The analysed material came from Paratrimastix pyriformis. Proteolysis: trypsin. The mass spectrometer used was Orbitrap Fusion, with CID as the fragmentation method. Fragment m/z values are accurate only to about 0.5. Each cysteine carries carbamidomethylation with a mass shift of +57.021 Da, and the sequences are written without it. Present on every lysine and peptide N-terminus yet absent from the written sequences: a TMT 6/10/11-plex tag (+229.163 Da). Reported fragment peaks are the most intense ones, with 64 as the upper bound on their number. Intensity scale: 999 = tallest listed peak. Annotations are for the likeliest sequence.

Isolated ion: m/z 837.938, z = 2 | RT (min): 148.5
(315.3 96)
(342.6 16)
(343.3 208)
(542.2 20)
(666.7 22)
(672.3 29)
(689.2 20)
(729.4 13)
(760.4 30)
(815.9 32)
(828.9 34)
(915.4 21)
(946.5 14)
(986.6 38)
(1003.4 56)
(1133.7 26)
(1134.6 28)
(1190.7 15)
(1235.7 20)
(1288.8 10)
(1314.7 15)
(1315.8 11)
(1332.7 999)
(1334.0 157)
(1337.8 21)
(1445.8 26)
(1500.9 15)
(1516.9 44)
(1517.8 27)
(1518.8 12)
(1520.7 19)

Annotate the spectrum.
542.2 = y4, 689.2 = y5, 760.4 = y6, 1003.4 = y8, 1134.6 = y9, 1235.7 = y10, 1332.7 = y11, 666.7 = y11++, 343.3 = b1, 729.4 = b5, 915.4 = b6, 1133.7 = b8, 1190.7 = b9, 1337.8 = b10, 1500.9 = b11, 1314.7 = y11-H2O, 315.3 = a1, 828.9 = precursor-H2O++, 1315.8 = y11-H2O isotope

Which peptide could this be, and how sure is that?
{"IPTMGWAFGFYR": 0.99}

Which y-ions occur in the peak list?
y4, y5, y6, y8, y9, y10 and y11.

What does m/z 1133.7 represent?
The peak at m/z 1133.7 comes from b8, that is, the first 8 residues (IPTMGWAF), charge 1+.

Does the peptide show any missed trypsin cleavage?
Count: 0.